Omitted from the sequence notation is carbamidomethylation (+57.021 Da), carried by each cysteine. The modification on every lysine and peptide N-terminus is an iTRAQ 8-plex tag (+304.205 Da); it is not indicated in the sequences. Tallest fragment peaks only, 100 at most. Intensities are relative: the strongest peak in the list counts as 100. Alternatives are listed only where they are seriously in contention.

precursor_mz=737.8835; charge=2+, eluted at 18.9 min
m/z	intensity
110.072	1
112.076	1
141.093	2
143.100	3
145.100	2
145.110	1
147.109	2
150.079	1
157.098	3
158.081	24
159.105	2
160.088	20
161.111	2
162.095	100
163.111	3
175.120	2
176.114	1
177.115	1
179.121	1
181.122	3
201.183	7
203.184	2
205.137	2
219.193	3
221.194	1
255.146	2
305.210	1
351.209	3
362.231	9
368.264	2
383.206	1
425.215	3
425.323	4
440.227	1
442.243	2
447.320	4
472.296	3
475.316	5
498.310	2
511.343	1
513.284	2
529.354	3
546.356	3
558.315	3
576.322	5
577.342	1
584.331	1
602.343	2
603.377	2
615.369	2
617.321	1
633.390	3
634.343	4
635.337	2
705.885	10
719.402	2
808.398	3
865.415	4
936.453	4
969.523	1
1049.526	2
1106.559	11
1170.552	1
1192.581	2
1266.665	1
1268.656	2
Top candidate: GLAGP(ox)P(ox)GM(ox)P(ox)GPR, weak
Precursor neutral mass: 1473.752 Da
Ion assignments: {"y1": 175.120, "y4": 442.243, "b1": 362.231, "b2": 475.316, "b3": 546.356, "b4": 603.377, "y2-NH3": 255.146, "y4-NH3": 425.215, "y8-CH4SO": 808.398, "y9-CH4SO": 865.415, "y10-CH4SO": 936.453, "a2": 447.320, "prec-CH4SO++": 705.885}

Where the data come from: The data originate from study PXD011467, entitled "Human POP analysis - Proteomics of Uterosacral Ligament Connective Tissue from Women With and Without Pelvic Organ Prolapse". The sample was taken from Homo sapiens. Experimental condition: material: uterosacral ligament connective tissue. Cleaved with trypsin. MS instrument: Q Exactive.